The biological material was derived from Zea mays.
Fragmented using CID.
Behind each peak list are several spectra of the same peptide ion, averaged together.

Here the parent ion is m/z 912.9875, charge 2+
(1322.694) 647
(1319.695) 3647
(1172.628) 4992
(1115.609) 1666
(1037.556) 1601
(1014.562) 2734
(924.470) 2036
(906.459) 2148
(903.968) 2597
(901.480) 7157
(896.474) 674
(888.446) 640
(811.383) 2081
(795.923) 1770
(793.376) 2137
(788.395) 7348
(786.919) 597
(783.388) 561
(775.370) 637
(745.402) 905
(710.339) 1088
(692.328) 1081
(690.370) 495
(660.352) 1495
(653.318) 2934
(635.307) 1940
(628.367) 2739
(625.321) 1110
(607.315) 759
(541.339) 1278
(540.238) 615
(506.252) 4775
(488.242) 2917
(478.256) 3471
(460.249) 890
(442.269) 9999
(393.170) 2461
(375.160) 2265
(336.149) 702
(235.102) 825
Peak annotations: y_4 (442.269), y_5 +V (541.339), y_6 +S (628.367), y_7 +C[Carbamidomethyl] (788.395), y_8 +I (901.480), y_9 +L (1014.562), y_10 +T (1115.609), y_11 +G (1172.628), y_12 +F (1319.695), y_12^2 (660.352), y_14^2 +GI (745.402), y_15^2 +T (795.923), b_2 +SF (235.102), b_3 +T (336.149), b_4 +G (393.170), b_5 +I (506.252), b_6 +F (653.318), b_7 +G (710.339), b_8 +T (811.383), b_9 +L (924.470), b_10 +I (1037.556), y_15-18^2 (786.919), b_4-18 (375.160), b_5-18 (488.242), b_6-18 (635.307), b_7-18 (692.328), b_8-18 (793.376), b_9-18 (906.459), a_5 (478.256), a_6 (625.321), a_8 (783.388), a_9 (896.474), parent-18^2 (903.968)
Rank 1: SFTGIFGTLIC[Carbamidomethyl]SVPAVR (99%)
Modified residues: carbamidomethylation on C11
Chemical formula: C83H133N21O23S
Cleavages seen: 12 of 16
Residues the ladder does not order: S1-F2, P14-R17